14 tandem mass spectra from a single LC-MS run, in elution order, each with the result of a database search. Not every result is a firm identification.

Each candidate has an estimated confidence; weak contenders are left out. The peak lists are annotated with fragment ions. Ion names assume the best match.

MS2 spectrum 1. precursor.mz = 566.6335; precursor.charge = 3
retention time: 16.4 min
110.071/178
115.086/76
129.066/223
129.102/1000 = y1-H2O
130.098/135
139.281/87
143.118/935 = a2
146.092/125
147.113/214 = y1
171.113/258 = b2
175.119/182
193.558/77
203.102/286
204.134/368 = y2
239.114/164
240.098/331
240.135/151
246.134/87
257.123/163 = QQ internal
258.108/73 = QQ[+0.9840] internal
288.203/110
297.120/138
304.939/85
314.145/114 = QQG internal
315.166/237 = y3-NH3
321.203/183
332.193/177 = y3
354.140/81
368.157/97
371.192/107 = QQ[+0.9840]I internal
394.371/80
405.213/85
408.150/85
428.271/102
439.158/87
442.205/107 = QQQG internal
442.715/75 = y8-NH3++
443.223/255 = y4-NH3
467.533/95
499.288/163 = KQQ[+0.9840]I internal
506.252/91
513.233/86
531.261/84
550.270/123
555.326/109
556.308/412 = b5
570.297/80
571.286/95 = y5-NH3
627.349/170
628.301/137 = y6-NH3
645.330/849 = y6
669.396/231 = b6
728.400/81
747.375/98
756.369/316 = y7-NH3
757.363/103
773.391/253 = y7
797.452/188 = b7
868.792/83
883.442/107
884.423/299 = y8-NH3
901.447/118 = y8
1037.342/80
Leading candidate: AVKQQ[+0.9840]IQQQGQQQGK (prob. 0.55); AVKQ[+0.9840]QIQQQGQQQGK (prob. 0.40)
The fragments leave the site open.
Observed mass: 1696.879 Da

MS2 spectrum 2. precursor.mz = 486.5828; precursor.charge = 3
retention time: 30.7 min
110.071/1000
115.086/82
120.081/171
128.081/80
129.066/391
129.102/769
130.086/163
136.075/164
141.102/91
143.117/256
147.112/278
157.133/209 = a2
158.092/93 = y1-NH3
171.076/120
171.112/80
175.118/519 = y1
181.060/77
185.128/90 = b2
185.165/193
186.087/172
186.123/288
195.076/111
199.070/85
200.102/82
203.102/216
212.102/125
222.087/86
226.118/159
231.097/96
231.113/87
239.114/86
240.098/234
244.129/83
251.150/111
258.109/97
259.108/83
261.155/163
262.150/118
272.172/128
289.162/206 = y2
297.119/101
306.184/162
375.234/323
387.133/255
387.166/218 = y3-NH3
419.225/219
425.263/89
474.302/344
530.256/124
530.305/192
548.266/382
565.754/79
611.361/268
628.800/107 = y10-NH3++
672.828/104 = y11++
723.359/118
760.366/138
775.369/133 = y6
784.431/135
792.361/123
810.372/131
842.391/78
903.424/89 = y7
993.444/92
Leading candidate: LAQELQN[+0.9840]KQDNR (prob. 0.65); LAQELQNKQ[+0.9840]DNR (prob. 0.25)
The fragments leave the site open.
Observed mass: 1456.727 Da

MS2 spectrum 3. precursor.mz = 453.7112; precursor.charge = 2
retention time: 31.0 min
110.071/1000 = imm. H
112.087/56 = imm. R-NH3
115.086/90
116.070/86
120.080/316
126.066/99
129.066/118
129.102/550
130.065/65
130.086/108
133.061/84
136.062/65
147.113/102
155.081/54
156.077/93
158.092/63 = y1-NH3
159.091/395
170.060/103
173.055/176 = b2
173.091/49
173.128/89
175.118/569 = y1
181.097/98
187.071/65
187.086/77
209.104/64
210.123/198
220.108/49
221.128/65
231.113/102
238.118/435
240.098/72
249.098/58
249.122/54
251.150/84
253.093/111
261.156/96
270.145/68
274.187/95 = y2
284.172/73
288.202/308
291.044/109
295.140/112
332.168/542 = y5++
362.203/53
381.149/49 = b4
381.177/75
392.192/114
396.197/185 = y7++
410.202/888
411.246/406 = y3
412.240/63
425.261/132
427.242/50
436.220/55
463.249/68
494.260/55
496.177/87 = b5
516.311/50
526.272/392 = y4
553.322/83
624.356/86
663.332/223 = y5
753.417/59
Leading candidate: DGAHDHVR (prob. 0.99)
Elemental formula: C36H55N15O13; Monoisotopic mass: 905.4104 Da; Observed mass: 905.408 Da

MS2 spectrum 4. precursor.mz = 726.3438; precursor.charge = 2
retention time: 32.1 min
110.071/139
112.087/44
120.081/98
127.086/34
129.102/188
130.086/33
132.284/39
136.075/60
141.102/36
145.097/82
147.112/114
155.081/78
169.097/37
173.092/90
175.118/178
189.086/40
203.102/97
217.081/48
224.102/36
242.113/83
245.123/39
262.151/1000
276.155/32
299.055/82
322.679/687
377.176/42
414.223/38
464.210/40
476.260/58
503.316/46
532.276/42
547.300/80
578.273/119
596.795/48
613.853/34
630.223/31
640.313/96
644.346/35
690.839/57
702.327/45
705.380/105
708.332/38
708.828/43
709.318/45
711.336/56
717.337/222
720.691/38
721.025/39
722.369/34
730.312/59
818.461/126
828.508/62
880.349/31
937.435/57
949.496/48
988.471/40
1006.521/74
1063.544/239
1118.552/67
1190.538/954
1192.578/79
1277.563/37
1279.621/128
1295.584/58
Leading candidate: no confident match
Observed mass: 1450.673 Da

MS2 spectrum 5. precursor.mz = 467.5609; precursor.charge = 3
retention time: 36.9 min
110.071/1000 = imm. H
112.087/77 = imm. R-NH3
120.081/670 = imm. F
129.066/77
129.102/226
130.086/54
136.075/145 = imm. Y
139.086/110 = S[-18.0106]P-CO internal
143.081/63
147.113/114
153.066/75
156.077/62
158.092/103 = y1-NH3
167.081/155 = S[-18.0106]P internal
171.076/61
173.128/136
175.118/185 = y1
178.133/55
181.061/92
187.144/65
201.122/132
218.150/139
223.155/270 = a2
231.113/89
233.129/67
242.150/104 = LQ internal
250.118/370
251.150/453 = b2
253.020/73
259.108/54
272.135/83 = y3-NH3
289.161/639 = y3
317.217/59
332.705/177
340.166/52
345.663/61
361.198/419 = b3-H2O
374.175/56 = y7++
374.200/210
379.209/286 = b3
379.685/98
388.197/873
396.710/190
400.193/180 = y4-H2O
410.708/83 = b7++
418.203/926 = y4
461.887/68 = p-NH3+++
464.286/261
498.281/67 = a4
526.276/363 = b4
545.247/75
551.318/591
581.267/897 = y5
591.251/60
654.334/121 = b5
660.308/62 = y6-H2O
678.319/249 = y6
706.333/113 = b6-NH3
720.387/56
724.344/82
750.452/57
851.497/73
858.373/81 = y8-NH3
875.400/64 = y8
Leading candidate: HLQFQS[-18.0106]PYEGGR (prob. 0.90)
Elemental formula: C63H89N19O18; Monoisotopic mass: 1399.6633 Da; Observed mass: 1399.661 Da

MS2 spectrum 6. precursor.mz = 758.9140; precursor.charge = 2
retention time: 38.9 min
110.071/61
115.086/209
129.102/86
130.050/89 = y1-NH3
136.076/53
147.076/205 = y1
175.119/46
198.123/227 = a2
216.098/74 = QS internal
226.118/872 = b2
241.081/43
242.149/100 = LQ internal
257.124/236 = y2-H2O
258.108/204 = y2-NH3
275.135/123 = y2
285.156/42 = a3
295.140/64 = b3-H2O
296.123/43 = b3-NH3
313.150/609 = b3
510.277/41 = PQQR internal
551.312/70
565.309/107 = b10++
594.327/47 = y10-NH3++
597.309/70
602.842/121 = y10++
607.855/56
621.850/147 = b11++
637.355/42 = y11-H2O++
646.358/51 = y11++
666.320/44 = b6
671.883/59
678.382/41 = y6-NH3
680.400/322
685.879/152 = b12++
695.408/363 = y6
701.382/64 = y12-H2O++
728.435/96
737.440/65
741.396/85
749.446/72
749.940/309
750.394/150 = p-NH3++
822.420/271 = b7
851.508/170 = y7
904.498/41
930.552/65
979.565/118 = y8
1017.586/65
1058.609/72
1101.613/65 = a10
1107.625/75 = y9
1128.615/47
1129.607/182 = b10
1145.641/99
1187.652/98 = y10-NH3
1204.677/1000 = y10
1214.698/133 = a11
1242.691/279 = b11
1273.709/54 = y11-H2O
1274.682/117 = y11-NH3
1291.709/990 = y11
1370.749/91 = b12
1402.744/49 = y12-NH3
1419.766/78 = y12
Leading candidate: PQSPQQRPPLLQQ (prob. 0.99)
Elemental formula: C66H109N21O20; Monoisotopic mass: 1515.8158 Da; Observed mass: 1515.813 Da

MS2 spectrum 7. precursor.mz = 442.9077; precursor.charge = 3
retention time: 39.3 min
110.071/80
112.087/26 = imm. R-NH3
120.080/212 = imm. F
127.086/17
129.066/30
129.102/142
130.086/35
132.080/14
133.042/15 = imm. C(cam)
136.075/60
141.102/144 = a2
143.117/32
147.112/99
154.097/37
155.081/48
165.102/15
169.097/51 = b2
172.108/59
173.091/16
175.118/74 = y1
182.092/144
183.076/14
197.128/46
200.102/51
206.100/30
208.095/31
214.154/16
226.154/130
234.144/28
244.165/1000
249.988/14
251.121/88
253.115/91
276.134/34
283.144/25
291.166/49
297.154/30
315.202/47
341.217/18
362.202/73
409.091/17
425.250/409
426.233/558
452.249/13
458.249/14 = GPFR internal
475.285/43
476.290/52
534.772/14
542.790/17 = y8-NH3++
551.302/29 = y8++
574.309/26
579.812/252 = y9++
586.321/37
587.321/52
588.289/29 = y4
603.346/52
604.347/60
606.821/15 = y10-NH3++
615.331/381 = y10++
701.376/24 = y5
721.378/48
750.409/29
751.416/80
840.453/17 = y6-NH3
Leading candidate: PAGPFRIPK[+27.9949]C[+57.0215]R (prob. 0.85)
Elemental formula: C59H95N19O14S; Monoisotopic mass: 1325.7027 Da; Observed mass: 1325.701 Da

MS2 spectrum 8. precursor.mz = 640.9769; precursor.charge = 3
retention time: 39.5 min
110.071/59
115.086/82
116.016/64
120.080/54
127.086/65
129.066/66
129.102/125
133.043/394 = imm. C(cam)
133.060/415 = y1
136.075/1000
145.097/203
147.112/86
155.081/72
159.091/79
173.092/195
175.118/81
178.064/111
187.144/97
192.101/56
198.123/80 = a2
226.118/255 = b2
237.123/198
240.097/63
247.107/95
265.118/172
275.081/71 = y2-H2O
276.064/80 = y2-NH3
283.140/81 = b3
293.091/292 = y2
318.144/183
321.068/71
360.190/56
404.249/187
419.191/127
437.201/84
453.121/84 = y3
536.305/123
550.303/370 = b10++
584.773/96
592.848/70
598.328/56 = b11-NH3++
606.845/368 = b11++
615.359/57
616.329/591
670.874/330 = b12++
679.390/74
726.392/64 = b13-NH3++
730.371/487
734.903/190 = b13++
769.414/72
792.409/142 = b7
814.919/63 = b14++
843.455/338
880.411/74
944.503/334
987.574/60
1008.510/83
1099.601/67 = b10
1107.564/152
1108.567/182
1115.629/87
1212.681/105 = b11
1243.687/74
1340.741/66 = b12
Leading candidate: PQGPQQRPPLLQQC[+57.0215]C[+57.0215]N (prob. 0.99)
Elemental formula: C79H129N27O25S2; Monoisotopic mass: 1919.9094 Da; Observed mass: 1919.909 Da

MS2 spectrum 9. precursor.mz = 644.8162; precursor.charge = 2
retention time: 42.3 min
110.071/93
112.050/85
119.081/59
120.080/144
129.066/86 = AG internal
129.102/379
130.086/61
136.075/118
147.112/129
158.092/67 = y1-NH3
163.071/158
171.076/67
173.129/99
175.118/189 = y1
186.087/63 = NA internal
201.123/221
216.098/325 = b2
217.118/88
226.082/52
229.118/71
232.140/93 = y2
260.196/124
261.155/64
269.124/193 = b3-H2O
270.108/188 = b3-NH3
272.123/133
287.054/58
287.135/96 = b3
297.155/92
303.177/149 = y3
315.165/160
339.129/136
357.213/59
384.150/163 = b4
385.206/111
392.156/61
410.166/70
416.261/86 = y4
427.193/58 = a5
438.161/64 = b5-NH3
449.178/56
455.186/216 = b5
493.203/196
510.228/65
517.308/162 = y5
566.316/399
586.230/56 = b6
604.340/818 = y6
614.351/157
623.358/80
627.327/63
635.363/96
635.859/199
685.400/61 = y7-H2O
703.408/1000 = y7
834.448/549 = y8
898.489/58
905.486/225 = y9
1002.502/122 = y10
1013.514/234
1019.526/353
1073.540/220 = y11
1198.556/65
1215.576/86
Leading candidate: TNAN[-17.0265]AMVSTLAGR (prob. 0.75)
Observed mass: 1287.618 Da

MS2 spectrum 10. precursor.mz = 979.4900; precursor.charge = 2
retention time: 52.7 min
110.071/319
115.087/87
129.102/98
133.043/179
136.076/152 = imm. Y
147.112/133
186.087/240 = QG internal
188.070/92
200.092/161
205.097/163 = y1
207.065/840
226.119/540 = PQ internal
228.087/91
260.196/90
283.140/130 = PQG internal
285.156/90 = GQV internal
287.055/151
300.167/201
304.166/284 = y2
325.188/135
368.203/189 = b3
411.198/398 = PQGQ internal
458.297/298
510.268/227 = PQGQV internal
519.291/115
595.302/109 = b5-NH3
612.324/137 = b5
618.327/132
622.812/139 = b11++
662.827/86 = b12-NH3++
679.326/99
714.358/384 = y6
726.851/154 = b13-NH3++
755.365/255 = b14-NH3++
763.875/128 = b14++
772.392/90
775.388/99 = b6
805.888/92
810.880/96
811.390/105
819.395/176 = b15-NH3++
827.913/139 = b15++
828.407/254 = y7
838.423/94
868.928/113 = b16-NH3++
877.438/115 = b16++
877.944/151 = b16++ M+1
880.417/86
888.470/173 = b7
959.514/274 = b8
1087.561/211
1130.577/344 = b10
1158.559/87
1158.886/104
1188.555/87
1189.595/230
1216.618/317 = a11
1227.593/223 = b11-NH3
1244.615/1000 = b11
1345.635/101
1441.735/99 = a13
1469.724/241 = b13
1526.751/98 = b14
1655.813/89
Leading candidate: NPRPFYLAGNNPQGQVW (prob. 0.99)
Elemental formula: C90H128N26O24; Monoisotopic mass: 1956.9595 Da; Observed mass: 1956.965 Da

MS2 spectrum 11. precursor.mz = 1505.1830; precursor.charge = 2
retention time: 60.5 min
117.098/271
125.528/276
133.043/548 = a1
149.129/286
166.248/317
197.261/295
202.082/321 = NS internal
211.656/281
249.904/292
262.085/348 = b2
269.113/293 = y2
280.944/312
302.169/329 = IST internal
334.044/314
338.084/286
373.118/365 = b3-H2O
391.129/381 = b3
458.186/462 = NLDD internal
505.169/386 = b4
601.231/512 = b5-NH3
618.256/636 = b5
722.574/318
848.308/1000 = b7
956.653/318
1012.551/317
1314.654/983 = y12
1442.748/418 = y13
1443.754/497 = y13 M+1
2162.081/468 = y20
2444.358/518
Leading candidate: C[+57.0215]TENLDDPSSADVYKPSLGYISTLNSY (prob. 0.90)
Elemental formula: C130H197N31O49S; Monoisotopic mass: 3008.3597 Da; Observed mass: 3008.351 Da

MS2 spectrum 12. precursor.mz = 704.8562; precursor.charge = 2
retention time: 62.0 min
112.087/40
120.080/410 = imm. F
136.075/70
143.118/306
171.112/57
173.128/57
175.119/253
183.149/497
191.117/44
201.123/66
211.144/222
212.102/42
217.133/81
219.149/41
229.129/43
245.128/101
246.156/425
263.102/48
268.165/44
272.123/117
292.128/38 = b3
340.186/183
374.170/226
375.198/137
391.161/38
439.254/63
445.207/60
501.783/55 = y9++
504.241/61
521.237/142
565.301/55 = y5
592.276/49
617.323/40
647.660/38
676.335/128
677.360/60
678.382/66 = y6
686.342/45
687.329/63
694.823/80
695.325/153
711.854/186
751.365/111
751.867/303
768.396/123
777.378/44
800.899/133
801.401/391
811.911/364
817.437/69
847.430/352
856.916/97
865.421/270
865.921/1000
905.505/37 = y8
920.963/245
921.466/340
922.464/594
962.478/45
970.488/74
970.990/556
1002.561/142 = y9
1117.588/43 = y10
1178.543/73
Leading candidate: SGFDPNIIAEAFK (prob. 0.55)
Observed mass: 1407.698 Da

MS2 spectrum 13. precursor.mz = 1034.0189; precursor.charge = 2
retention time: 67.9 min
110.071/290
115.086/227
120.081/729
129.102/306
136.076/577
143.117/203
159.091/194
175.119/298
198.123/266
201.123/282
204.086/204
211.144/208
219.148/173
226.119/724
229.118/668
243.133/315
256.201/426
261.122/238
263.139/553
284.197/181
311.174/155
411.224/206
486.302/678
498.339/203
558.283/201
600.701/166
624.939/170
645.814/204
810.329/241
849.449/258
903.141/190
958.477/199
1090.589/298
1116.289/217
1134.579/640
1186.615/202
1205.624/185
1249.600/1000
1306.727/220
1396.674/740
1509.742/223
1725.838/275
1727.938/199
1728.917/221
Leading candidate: unidentified
Observed mass: 2066.023 Da

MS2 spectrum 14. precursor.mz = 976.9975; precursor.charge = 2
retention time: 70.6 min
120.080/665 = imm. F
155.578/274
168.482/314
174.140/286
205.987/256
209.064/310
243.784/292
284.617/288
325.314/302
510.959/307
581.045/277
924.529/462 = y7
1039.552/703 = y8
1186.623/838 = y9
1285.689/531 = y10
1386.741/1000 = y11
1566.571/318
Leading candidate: SGFQFTVFDFYNVILR (prob. 0.90)
Elemental formula: C95H133N21O24; Monoisotopic mass: 1951.9832 Da; Observed mass: 1951.980 Da

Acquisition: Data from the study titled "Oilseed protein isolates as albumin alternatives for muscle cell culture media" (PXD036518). The study tests bulk oilseed protein isolates from rapeseed, cottonseed and soybean as cheap replacements for recombinant albumin in serum-free media for bovine muscle stem cells. The isolates were characterized by shotgun proteomics to relate their protein composition to their function in culture. Conditions of this sample: organism: Brassica napus; material: rapeseed protein isolate; extract: alkaline extraction, acid precipitation, soluble at pH 7.2, ultrafiltration 3 kDa. The protease used was trypsin. The instrument was Orbitrap Exploris 480, and the fragmentation method was HCD.